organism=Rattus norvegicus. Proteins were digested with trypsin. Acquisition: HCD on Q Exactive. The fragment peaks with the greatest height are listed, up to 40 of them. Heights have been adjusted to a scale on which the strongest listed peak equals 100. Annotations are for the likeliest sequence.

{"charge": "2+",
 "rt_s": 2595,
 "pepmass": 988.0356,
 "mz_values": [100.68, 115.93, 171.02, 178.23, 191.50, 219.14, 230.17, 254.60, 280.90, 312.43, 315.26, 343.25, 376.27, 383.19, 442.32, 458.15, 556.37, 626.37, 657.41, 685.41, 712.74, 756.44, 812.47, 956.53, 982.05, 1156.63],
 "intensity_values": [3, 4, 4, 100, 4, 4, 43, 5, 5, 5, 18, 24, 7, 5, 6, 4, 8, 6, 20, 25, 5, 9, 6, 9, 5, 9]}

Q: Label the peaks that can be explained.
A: 230.17 (intact tag), 315.26 (a1), 343.25 (b1), 376.27 (y1), 442.32 (b2), 556.37 (b3), 626.37 (y3), 657.41 (a4), 685.41 (b4), 756.44 (b5), 812.47 (y5)

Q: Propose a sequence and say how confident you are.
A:
1. [+229.1629]-LVNEAPM[+15.9949]YSVYSK[+229.1629] 99%

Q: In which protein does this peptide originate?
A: Signal transducing adapter molecule 2 (Stam2, Q5XHY7), residues 364 to 376.

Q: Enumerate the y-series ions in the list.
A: y1, y3 and y5.

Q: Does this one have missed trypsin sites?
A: None present.

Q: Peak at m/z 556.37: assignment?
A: That's b3 at m/z 556.37, in other words the first 3 residues (LVN), charge 1+.